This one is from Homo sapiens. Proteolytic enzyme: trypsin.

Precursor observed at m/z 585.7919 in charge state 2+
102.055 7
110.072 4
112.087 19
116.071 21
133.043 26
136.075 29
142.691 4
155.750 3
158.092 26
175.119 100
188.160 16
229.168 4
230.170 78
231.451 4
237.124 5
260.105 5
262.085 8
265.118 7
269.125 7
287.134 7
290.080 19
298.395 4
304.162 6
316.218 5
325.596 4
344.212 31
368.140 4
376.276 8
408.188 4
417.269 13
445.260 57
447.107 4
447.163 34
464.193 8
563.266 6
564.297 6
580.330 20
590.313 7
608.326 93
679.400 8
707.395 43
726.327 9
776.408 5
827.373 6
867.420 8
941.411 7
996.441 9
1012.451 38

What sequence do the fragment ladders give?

Precursor m/z 585.7919 at 2+ works out to 1169.569 Da neutral mass.

Start at 19.018 (water plus a proton) and follow the y series from the C-terminus:
y1 175.119: +156.101 = R
y2 304.162: +129.043 = E
y3 464.193: +160.031 = C(+57.02)
y4 563.266: +99.073 = V
y5 726.327: +163.061 = Y
y6 827.373: +101.046 = T
Final y -> MH+: 343.20 = N with the terminal +229.16

b-ion series, N-terminus onward, starting at 1.007 (a proton):
b1 344.212: +343.205 = N with the terminal +229.16
b2 445.260: +101.048 = T
b3 608.326: +163.066 = Y
b4 707.395: +99.069 = V
b5 867.420: +160.025 = C(+57.02)
Subtract the last b ion from the whole peptide (MH+, less water): 285.15 = a gap that may be E + R, or V + W (this step gives no order)

Matched peptide: [+229.1629]-NTYVC[+57.0215]ER. Calculated mass: 1169.570 Da.

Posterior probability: 99%
Peak annotations: 102.055 is immonium E, 112.087 is immonium R-NH3, 133.043 is immonium C(cam), 136.075 is immonium Y, 158.092 is y1-NH3, 175.119 is y1, 230.170 is tag ion, 237.124 is int(TY-CO), 260.105 is int(VC[+57.0215]), 262.085 is int(C[+57.0215]E-CO), 265.118 is int(TY), 287.134 is y2-NH3, 290.080 is int(C[+57.0215]E), 304.162 is y2, 316.218 is a1, 344.212 is b1, 417.269 is a2, 445.260 is b2, 447.163 is y3-NH3, 464.193 is y3, 563.266 is y4, 580.330 is a3, 590.313 is b3-H2O, 608.326 is b3, 679.400 is a4, 707.395 is b4, 726.327 is y5, 827.373 is y6, 867.420 is b5